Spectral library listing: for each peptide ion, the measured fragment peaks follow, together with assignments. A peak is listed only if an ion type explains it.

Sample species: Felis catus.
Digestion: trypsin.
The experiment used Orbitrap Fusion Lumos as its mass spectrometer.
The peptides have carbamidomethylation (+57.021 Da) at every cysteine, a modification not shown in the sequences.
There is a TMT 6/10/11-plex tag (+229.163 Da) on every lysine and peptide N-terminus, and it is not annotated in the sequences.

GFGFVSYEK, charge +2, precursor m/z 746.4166
BEGIN PEAKS
120.0804 | 12 imm(F)
136.0749 | 16 imm(Y)
230.1689 | 100 cleaved tag
259.1956 | 9 a1
287.1907 | 12 b1
376.2738 | 48 y1
406.2635 | 17 a2
491.2798 | 13 b3
505.3180 | 16 y2
610.3533 | 20 a4
638.3464 | 38 b4
668.3756 | 16 y3
709.4205 | 14 a5
737.4100 | 44 b5
755.4086 | 41 y4
824.4438 | 19 b6
854.4778 | 23 y5
987.5135 | 8 b7
1001.5464 | 12 y6
1058.5638 | 18 y7
1116.5447 | 14 b8
END PEAKS
ID confidence: 0.99

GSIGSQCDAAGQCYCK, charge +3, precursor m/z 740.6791
BEGIN PEAKS
101.0706 | 7 imm(Q)
133.0425 | 24 imm(C(cam))
136.0751 | 9 imm(Y)
186.0868 | 9 internal-GQ
230.1695 | 27 cleaved tag
276.0642 | 19 internal-CD
346.1169 | 8 internal-GQC
347.1012 | 16 internal-CDA
350.1882 | 8 y3++
374.2223 | 19 b2
376.2751 | 44 y1
404.1244 | 6 internal-QCD
430.2040 | 6 y4++
459.3096 | 7 a3
487.3068 | 39 b3
536.3054 | 100 y2
544.3282 | 38 b4
603.3617 | 7 a5
613.3500 | 14 b5-H2O
631.3600 | 38 b5
699.3680 | 79 y3
731.4251 | 10 a6
759.4180 | 62 b6
842.3733 | 6 y4-NH3
859.3980 | 91 y4
891.4523 | 7 a7
919.4498 | 12 b7
970.4285 | 9 y5-NH3
987.4575 | 16 y5
1027.4476 | 11 y6-NH3
1034.4750 | 60 b8
1044.4774 | 56 y6
1105.5118 | 32 b9
1115.5142 | 19 y7
1148.5615 | 7 a10
1176.5488 | 26 b10
1186.5497 | 11 y8
1233.5695 | 13 b11
1361.6277 | 6 b12
END PEAKS
ID confidence: 0.99

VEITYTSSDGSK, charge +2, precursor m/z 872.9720
BEGIN PEAKS
230.1695 | 100 cleaved tag
301.2430 | 28 a1
329.2378 | 40 b1
376.2750 | 22 y1
430.2847 | 10 a2
458.2802 | 99 b2
463.3072 | 9 y2
520.3279 | 96 y3
543.3691 | 14 a3
571.3635 | 40 b3
635.3538 | 13 y4
644.4129 | 5 a4
654.4010 | 10 b4-H2O
672.4108 | 42 b4
722.3854 | 17 y5
807.4791 | 7 a5
809.4171 | 31 y6
817.4636 | 10 b5-H2O
835.4730 | 19 b5
863.9641 | 28 prec-H2O++
910.4641 | 33 y7
936.5200 | 18 b6
1005.5397 | 4 b7-H2O
1023.5513 | 6 b7
1073.5271 | 26 y8
1110.5859 | 5 b8
1156.5616 | 6 y9-H2O
1174.5731 | 41 y9
1225.6090 | 48 b9
1282.6300 | 5 b10
1287.6573 | 21 y10
1369.6587 | 4 b11
1398.6917 | 5 y11-H2O
1416.6967 | 29 y11
END PEAKS
ID confidence: 0.99

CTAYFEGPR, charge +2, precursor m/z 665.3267
BEGIN PEAKS
136.0753 | 20 imm(Y)
158.0921 | 11 y1-NH3
175.1185 | 32 y1
230.1697 | 100 cleaved tag
312.1657 | 21 y3-NH3
329.1927 | 35 y3
390.1999 | 18 b1
562.2830 | 22 b3
725.3495 | 34 b4
872.4169 | 18 b5
940.4531 | 23 y8
1001.4584 | 41 b6
1058.4714 | 24 b7
END PEAKS
ID confidence: 0.99

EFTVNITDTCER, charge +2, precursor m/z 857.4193
BEGIN PEAKS
175.1175 | 32 y1
230.1683 | 86 cleaved tag
287.1312 | 16 y2-NH3
331.2158 | 26 a1
359.2094 | 67 b1
478.2828 | 12 a2
506.2771 | 34 b2
565.2344 | 100 y4
607.3216 | 35 b3
706.3913 | 32 b4
820.4307 | 60 b5
848.4007 | 15 prec-H2O++
848.8984 | 32 prec-NH3++
1008.4293 | 41 y8
1107.5049 | 27 y9
1149.5845 | 38 b8
1208.5387 | 30 y10
1355.6073 | 35 y11
END PEAKS
ID confidence: 0.99